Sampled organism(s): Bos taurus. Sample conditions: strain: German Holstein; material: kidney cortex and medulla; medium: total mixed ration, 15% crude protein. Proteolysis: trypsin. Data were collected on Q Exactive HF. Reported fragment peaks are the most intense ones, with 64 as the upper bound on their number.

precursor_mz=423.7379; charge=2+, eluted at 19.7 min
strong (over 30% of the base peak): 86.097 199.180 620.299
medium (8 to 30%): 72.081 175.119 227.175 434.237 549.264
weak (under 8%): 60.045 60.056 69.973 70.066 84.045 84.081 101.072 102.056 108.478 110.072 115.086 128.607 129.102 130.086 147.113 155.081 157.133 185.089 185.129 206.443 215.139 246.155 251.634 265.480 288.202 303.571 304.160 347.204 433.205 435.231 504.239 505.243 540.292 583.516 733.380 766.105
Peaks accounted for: 175.119 is y1 +R, 246.155 is y2 +A, 347.204 is y3 +T, 434.237 is y4 +S, 549.264 is y5 +D, 620.299 is y6 +A, 733.380 is y7 +L, 227.175 is b2 +LL, 199.180 is a2, 157.133 is internal-LA-CO, 185.129 is internal-LA, 60.045 is imm S, 86.097 is imm L/I
Putative peptide: LLADSTAR
Estimated confidence: very strong
Alternative assignments: none
PTMs: none
Molecular formula: C35H63N11O13
Calculated monoisotopic mass: 845.4607 Da
Cleavages seen: 7 of 7
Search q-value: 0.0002
From protein: Talin 2 (TLN2, F1MQI1)
Observed mass: 845.461 Da
Residues the ladder does not order: none